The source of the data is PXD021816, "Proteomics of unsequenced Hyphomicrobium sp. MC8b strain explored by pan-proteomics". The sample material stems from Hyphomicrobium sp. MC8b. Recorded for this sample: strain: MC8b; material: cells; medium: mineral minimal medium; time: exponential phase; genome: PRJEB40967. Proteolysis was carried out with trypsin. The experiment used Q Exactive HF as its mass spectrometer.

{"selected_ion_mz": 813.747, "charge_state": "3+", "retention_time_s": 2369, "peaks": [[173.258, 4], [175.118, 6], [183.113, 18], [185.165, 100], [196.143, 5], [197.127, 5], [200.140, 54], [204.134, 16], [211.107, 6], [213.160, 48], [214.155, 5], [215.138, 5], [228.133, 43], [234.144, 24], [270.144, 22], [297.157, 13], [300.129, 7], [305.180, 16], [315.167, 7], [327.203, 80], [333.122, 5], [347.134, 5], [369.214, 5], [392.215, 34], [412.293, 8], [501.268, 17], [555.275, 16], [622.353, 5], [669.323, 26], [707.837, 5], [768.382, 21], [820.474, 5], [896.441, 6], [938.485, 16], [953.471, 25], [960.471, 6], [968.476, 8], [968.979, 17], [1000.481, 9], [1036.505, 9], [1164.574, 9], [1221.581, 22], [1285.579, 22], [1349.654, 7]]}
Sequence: VINISSINGQKGQM(ox)GQVNYSASK [99%]
Share of listed intensity explained: 77%
Bond coverage: 12 of 22
Residues whose order the peaks leave open: V1-I2, S5-K11, G12-M14, S22-K23
Annotation:
* 185.165 = a2
* 200.140 = internal IN-CO
* 213.160 = b2
* 228.133 = internal IN
* 234.144 = y2
* 297.157 = internal NIS-H2O
* 300.129 = internal NGQ
* 305.180 = y3
* 315.167 = internal NIS
* 327.203 = b3
* 333.122 = internal GQM(ox)
* 392.215 = y4
* 555.275 = y5
* 669.323 = y6
* 768.382 = y7
* 896.441 = y8
* 953.471 = y9
* 968.476 = y19-CH4SO++
* 968.979 = y19-CH4SO++ iso1
* 1000.481 = y19++
* 1036.505 = y10-CH4SO
* 1221.581 = y12-CH4SO
* 1285.579 = y12